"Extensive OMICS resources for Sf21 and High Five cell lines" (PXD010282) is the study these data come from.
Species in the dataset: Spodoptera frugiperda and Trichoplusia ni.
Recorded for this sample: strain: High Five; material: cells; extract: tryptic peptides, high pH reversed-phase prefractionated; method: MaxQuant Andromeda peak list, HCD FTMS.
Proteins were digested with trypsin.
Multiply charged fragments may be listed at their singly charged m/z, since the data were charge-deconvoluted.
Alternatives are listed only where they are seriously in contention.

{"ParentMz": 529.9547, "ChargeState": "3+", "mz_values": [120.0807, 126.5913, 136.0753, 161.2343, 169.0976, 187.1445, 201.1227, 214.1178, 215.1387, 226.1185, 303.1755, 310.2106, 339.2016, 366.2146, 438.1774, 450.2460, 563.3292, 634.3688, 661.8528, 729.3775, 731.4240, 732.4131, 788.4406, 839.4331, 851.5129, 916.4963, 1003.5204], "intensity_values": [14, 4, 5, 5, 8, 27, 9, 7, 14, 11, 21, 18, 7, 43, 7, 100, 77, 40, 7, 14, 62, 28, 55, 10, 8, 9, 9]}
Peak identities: 303.1755 [y3], 450.2460 [y4], 563.3292 [y5], 634.3688 [y6], 731.4240 [y7], 366.2146 [y7^2+], 788.4406 [y8], 916.4963 [y10], 1003.5204 [y11], 215.1387 [b2], 729.3775 [b8], 310.2106 [b3-18], 839.4331 [b10-18], 187.1445 [a2], 169.0976 [int PA], 226.1185 [int AGP], 339.2016 [int GPAL], 120.0807 [imm F]
Candidate: LTLAADSGAGPALFAGR - 99%
Mods: none; Chemical formula: C70H114N20O22; Share of listed intensity explained: 87%; Measured neutral mass: 1586.842 Da